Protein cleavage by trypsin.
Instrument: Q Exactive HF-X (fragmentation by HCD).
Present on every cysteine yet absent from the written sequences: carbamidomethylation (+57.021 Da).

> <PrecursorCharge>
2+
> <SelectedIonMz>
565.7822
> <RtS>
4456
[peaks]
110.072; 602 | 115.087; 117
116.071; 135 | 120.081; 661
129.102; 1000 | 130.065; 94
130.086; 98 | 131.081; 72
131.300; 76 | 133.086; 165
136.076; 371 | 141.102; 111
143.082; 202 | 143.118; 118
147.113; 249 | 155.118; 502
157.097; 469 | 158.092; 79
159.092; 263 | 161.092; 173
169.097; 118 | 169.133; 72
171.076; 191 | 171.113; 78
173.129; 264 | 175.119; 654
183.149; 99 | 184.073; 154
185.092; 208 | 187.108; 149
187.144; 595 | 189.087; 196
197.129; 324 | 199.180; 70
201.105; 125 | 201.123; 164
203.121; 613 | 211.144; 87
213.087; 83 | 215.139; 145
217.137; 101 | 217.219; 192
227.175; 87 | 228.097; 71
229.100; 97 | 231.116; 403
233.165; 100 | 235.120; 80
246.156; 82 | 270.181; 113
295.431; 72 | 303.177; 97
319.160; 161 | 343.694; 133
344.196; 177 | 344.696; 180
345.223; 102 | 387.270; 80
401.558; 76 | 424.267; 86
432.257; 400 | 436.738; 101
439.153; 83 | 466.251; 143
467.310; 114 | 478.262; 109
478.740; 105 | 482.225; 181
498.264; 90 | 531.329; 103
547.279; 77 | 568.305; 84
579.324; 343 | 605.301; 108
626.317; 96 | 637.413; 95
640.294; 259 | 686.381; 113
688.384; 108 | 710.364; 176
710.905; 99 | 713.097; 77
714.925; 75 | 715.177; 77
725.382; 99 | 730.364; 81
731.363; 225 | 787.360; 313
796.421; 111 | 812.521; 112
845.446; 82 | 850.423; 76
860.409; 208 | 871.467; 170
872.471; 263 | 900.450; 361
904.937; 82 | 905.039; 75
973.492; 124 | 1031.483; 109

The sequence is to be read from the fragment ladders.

Converting the precursor at m/z 565.7822 (2+) to neutral mass gives 1129.550 Da.

y ions: C-terminus first, starting mass water plus a proton (19.018):
y1 147.113: +128.095 = K
y3 319.160: +172.047 = a mass that would fit D + G
y4 482.225: +163.065 = Y
y6 640.294: +158.069 = a mass that would fit A + S, or G + T
y7 787.360: +147.066 = F
y8 900.450: +113.090 = L/I
y9 1031.483: +131.033 = M
From the last y ion to the intact peptide (MH+): 99.07 = V

With a proton (1.007) as the starting point, the b ladder from the N-terminus reads:
b2 231.116: +230.109 = a mass that would fit E + T, or M + V
b3 344.196: +113.080 = L/I

Partial sequence: VMLF[158.069 Da]Y[172.047 Da]K. Any L could be I.

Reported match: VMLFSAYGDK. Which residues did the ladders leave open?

158.069 Da is SA, whose residues add up to 158.069.
172.047 Da is GD, whose residues add up to 172.048.
Peptide mass: 1129.548 Da (calculated).

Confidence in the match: secure
Fragment assignments: 147.11: y1 | 319.16: y3 | 482.23: y4 | 640.29: y6 | 787.36: y7 | 900.45: y8 | 1031.48: y9 | 231.12: b2 | 344.20: b3 | 129.10: y1-H2O | 130.09: y1-NH3 | 203.12: a2 | 120.08: Imm-F | 136.08: Imm-Y